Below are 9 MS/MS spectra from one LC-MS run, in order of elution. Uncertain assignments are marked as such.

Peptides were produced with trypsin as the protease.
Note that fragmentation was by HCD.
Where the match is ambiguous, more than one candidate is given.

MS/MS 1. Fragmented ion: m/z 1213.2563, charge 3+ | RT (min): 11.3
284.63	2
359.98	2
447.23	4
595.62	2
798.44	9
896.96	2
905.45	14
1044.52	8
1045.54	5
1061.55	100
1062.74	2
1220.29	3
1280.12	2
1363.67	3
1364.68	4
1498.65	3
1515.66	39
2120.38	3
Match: no confident match

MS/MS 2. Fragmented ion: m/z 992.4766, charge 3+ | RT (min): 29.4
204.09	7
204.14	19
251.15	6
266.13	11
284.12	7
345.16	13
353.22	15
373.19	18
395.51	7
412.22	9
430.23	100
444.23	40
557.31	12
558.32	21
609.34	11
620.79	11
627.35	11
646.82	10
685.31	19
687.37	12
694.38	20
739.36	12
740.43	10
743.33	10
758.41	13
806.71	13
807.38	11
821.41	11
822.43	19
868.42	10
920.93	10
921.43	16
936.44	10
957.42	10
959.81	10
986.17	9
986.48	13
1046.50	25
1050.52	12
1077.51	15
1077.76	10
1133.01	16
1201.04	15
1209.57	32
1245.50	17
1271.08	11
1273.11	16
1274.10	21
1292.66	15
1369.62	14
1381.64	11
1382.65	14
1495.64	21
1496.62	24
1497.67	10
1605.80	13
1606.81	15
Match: VIC(cam)AIHQNGGLEVVDEGHC(cam)QAEKPEGK picked at isotope +1, 99%
Theoretical neutral mass: 2973.4073 Da
Explained intensity: 63%
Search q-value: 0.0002
Fragment annotation: y2 at 204.14, y4 at 430.23, y5 at 558.32, y6 at 687.37, y7 at 758.41, y9 at 1046.50, y11^2 at 620.79, y12 at 1369.62, y12^2 at 685.31, y22^2 at 1209.57, y25^2 at 1381.64, y25^3 at 921.43, b3 at 373.19, b4 at 444.23, b5 at 557.31, b6 at 694.38, b7 at 822.43, b10 at 1050.52, b12 at 1292.66, b12^2 at 646.82, b15 at 1605.80, b23^2 at 1273.11, y4-H2O at 412.22, y22-NH3^2 at 1201.04, p-NH3^3 at 986.48, IH internal at 251.15, HQ internal at 266.13, PEG internal at 284.12, IC(cam)A internal at 345.16, b15 13C at 1606.81

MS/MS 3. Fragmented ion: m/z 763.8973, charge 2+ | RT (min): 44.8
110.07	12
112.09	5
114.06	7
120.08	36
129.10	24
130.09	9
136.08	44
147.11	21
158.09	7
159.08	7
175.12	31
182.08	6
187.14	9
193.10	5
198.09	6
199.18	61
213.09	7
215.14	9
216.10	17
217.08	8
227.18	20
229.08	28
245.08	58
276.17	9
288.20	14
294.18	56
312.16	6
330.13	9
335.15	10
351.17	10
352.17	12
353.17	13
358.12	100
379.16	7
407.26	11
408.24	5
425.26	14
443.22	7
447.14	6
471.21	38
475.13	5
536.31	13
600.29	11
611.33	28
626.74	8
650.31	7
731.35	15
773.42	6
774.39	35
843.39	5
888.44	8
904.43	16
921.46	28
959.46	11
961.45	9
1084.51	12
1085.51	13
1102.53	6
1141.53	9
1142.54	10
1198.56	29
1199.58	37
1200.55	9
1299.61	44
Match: LLTGGYFYGEHLR picked at isotope +1, 99%
Theoretical neutral mass: 1524.7725 Da
Explained intensity: 45%
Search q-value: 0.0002
Fragment annotation: y1 at 175.12, y2 at 288.20, y3 at 425.26, y5 at 611.33, y6 at 774.39, y7 at 921.46, y8 at 1084.51, y9 at 1141.53, y10 at 1198.56, y11 at 1299.61, y11^2 at 650.31, b2 at 227.18, y1-NH3 at 158.09, y3-NH3 at 408.24, y7-NH3 at 904.43, a2 at 199.18, TGG-H2O internal at 198.09, TGG internal at 216.10, TGGY internal at 379.16, H immonium at 110.07, R-NH3 immonium at 112.09, F immonium at 120.08, Y immonium at 136.08, y8 13C at 1085.51, y9 13C at 1142.54

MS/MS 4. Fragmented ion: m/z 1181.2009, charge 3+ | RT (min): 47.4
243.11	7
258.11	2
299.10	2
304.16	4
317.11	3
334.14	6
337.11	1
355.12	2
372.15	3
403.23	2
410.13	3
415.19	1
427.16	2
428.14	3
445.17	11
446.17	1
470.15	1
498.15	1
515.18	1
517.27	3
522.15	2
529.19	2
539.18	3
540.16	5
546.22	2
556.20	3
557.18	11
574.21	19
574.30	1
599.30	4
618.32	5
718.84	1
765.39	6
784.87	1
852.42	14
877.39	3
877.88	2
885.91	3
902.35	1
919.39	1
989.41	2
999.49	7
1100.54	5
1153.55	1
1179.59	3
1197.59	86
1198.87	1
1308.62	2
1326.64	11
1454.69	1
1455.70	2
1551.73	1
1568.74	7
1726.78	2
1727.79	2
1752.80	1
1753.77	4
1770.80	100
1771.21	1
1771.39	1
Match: M(ox)ADQNNAIQC(cam)DQDAAQPKQYGGIEGPTSQYVK, 30%; or other, 70%
Fragment annotation: y12^2 at 618.32, y5-NH3^2 at 304.16

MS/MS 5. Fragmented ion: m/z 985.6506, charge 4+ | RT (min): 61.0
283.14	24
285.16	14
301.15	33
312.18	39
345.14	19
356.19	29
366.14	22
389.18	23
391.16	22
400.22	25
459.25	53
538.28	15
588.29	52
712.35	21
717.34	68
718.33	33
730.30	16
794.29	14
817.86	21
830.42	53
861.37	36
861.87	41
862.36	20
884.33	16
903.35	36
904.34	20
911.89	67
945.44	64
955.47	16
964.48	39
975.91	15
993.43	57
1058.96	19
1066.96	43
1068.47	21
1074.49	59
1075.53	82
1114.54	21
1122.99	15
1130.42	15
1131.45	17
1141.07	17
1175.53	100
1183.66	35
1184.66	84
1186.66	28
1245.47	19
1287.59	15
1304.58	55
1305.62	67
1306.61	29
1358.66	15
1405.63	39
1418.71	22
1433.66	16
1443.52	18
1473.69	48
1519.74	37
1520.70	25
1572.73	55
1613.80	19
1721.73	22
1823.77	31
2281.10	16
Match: QLC(cam)GLC(cam)GNNDDESTNEFYTSDNTETEDIEEFHR, 90%
Theoretical neutral mass: 3938.5755 Da
Explained intensity: 43%
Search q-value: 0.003
Termini: one end was not made by the enzyme
Fragment annotation: y2 at 312.18, y3 at 459.25, y4 at 588.29, y5 at 717.34, y6 at 830.42, y7 at 945.44, y8 at 1074.49, y9 at 1175.53, y10 at 1304.58, y11 at 1405.63, y13^2 at 817.86, y14 at 1721.73, y14^2 at 861.37, y15^2 at 911.89, y16^2 at 993.43, y17^2 at 1066.96, TNE internal at 345.14, NEF internal at 391.16, y14^2 13C at 861.87

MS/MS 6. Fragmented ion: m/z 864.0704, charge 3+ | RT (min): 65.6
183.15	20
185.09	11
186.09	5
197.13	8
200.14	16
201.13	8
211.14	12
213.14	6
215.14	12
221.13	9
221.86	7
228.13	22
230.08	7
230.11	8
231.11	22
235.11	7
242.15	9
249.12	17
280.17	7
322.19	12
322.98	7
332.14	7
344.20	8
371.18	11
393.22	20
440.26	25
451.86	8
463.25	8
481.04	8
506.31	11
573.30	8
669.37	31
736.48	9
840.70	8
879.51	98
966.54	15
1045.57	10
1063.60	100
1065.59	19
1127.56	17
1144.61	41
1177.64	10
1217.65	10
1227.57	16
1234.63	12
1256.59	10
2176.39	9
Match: FTLTQC(cam)NTDNC(cam)GNPSPIYIAFR picked at isotope +1, 85%; or other, 15%
Theoretical neutral mass: 2588.1788 Da
Explained intensity: 62%
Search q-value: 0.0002
Fragment annotation: y2 at 322.19, y3 at 393.22, y4 at 506.31, y5 at 669.37, y7 at 879.51, y7^2 at 440.26, y8 at 966.54, y9 at 1063.60, y10 at 1177.64, b2 at 249.12, b4 at 463.25, b2-H2O at 231.11, b3-H2O at 344.20, b5-H2O at 573.30, a2 at 221.13, PI-CO internal at 183.15, PS internal at 185.09, TL-H2O internal at 197.13, PI internal at 211.14, TL internal at 215.14, DN internal at 230.08, TQ internal at 230.11

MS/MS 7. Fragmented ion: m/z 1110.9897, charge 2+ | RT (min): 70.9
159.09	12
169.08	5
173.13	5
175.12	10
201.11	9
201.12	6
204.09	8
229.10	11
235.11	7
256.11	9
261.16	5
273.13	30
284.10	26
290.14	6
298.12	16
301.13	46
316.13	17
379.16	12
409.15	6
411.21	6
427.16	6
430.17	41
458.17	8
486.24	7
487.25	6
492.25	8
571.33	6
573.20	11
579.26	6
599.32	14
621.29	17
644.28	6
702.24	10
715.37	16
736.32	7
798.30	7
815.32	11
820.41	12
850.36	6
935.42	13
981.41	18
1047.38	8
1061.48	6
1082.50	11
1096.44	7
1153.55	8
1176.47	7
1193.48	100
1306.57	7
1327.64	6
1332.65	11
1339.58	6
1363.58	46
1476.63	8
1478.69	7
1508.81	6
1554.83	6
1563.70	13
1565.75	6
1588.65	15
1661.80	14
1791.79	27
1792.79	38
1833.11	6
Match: NWEPMSIGIPDMNDEICEK, 99%
Theoretical neutral mass: 2219.9537 Da
Explained intensity: 68%
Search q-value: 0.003
Fragment annotation: y3 at 379.16, y4 at 492.25, y5 at 621.29, y6 at 736.32, y7 at 850.36, y8 at 981.41, y9 at 1096.44, y10 at 1193.48, y11 at 1306.57, y12 at 1363.58, y14 at 1563.70, y16 at 1791.79, b2 at 301.13, b3 at 430.17, y10-NH3 at 1176.47, b2-NH3 at 284.10, a2 at 273.13, SI-CO internal at 173.13, PM-CO internal at 201.11, SI internal at 201.12, PM internal at 229.10, PMS-H2O internal at 298.12, PMS internal at 316.13, PDMN internal at 458.17, PMSIG internal at 486.24, PDMND internal at 573.20, PMSIGI internal at 599.32, PDMNDE internal at 702.24, W immonium at 159.09, y16 13C at 1792.79

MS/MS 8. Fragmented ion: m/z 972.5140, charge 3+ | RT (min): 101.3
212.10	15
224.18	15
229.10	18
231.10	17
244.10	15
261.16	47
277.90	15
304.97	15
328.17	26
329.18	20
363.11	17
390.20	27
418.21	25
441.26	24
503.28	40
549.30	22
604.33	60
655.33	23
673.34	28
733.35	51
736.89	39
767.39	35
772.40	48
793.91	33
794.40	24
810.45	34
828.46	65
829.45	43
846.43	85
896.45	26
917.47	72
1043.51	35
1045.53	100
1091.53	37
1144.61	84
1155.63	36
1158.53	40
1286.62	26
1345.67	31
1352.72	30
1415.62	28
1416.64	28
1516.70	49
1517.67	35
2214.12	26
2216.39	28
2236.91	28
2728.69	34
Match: NPPIDEVIHC(cam)GLLQALVQALSVENER picked at isotope +1, 85%; or other, 15%
Theoretical neutral mass: 2913.5018 Da
Explained intensity: 33%
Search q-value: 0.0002
Fragment annotation: y3 at 418.21, y6 at 733.35, y7 at 846.43, y8 at 917.47, y9 at 1045.53, y10 at 1144.61, b2 at 212.10, b12 at 1345.67, b12^2 at 673.34, b14^2 at 793.91, b10-NH3 at 1158.53

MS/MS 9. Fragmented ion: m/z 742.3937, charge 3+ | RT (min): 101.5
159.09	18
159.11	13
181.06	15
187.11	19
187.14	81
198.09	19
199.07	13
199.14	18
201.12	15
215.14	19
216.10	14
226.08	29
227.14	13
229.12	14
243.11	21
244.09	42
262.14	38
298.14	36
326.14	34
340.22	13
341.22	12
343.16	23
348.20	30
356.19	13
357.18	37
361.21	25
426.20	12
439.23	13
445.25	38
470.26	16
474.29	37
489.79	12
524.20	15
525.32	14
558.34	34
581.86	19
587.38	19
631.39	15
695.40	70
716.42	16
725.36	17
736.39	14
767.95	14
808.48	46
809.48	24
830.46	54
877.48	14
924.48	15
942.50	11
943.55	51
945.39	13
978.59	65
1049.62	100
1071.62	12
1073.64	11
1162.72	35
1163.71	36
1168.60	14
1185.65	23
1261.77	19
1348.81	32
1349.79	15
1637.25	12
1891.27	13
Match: QDVESMWSVIAGLIHLGNVR picked at isotope +1, 99%
Theoretical neutral mass: 2223.1470 Da
Explained intensity: 52%
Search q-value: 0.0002
Fragment annotation: y4 at 445.25, y5 at 558.34, y6 at 695.40, y6^2 at 348.20, y7 at 808.48, y9 at 978.59, y9^2 at 489.79, y10 at 1049.62, y10^2 at 525.32, y11 at 1162.72, y11^2 at 581.86, y12 at 1261.77, y12^2 at 631.39, y13 at 1348.81, y14^2 at 767.95, b2 at 244.09, b3 at 343.16, b2-H2O at 226.08, b3-NH3 at 326.14, b8-H2O at 945.39, a2 at 216.10, p-NH3^3 at 736.39, SV-CO internal at 159.11, SV internal at 187.11, VE-CO internal at 201.12, VE internal at 229.12, VIAG internal at 341.22, W immonium at 159.09, y11 13C at 1163.71